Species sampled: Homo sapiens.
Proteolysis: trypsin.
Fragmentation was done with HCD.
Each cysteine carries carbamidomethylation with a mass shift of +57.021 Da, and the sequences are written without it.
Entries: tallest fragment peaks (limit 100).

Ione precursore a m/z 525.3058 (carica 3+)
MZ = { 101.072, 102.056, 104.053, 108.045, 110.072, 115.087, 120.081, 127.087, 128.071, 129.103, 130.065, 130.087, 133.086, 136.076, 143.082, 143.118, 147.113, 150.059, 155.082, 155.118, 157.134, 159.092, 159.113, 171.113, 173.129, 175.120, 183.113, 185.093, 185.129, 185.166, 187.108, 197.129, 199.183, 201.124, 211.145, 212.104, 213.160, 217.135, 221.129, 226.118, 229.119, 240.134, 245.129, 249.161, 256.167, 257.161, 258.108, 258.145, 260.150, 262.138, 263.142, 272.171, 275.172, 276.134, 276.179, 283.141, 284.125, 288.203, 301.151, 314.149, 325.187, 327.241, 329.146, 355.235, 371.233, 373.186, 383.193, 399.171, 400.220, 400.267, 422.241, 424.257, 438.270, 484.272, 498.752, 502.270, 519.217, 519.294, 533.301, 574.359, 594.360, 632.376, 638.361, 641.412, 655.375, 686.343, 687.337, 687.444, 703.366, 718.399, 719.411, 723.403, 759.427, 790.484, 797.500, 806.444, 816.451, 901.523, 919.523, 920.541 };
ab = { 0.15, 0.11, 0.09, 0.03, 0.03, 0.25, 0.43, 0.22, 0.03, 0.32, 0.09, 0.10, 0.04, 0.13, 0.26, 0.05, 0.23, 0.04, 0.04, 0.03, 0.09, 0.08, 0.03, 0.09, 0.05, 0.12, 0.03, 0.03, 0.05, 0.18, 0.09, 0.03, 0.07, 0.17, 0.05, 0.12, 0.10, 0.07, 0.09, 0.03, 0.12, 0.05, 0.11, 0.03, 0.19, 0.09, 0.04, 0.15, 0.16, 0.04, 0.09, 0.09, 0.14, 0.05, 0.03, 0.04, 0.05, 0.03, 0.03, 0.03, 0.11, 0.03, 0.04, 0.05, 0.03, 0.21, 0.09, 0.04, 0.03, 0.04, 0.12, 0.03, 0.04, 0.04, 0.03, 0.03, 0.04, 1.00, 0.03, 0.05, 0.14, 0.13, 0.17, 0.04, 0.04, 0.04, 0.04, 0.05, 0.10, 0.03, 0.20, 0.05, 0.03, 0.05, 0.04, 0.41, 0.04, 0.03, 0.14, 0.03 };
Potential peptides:
* AAIVEK(+43.01)LSSLPFQK: 95%
Mods: carbamylation on K6
Molecular formula: C72H120N18O21
Error: +5.1 ppm
Taxon: Homo sapiens
Order not shown by the fragments: none
Peak annotations: 101.07 immonium Q, 102.06 immonium E, 115.09 a2, 120.08 immonium F, 129.10 y1-H2O, 130.09 y1-NH3, 143.08 b2, 147.11 y1, 157.13 int(AI-CO), 173.13 int(LS-CO), 183.11 int(LS-H2O), 185.13 int(AI), 185.17 int(IV-CO), 201.12 int(LS), 211.15 int(LP), 213.16 int(IV), 217.14 int(PF-CO), 229.12 int(VE), 245.13 int(PF), 256.17 b3, 257.16 y2-H2O, 258.15 y2-NH3, 260.15 y4 2+, 275.17 y2, 276.13 int(FQ), 283.14 int(EK(+43.01)-H2O), 301.15 int(EK(+43.01)), 327.24 a4, 355.24 b4, 373.19 int(PFQ), 400.22 int(VEK(+43.01)), 422.24 y3, 484.27 b5, 502.27 y4-NH3, 519.29 y4, 632.38 y5, 638.36 b6-NH3, 655.38 b6, 719.41 y6, 806.44 y7, 901.52 y8-H2O, 919.52 y8